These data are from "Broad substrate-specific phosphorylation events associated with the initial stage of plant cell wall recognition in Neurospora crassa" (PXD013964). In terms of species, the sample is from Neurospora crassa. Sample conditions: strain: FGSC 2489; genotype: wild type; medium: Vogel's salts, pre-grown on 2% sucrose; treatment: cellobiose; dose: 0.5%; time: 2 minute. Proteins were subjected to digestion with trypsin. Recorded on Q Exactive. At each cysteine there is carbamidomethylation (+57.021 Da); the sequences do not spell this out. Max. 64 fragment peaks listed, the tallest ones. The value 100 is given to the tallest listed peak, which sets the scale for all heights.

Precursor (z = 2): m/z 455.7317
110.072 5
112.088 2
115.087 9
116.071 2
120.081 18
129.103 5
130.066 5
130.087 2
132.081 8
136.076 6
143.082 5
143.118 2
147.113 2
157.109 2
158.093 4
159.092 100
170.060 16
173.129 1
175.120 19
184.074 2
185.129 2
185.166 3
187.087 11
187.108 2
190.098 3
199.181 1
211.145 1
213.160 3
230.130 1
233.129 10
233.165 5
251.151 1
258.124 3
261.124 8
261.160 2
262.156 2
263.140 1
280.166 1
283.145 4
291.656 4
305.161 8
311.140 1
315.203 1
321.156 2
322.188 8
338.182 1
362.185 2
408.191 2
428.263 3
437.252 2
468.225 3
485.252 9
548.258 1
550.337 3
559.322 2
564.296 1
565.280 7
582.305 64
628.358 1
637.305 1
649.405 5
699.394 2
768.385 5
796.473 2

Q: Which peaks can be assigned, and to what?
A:
  175.120 y(1) +R
  322.188 y(2) +F
  485.252 y(3) +Y
  582.305 y(4) +P
  291.656 y(4)++
  768.385 y(5) +W
  143.082 b(2) +AA
  157.109 y(1)-H2O
  158.093 y(1)-NH3
  305.161 y(2)-NH3
  468.225 y(3)-NH3
  564.296 y(4)-H2O
  565.280 y(4)-NH3
  283.145 y(4)-NH3++
  115.087 a(2)
  230.130 int AW-CO
  233.129 int PY-CO
  258.124 int AW
  261.124 int PY
  311.140 int YF
  408.191 int PYF
  112.088 imm(R-NH3)
  120.081 imm(F)
  136.076 imm(Y)
  159.092 imm(W)

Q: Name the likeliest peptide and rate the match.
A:
* AAWPYFR, probability 99%

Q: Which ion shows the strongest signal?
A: The peak at m/z 159.092 comes from imm(W), that is, the immonium ion of tryptophan.

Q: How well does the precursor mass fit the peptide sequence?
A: Theory gives m/z 455.7321; the error is then -1.0 ppm.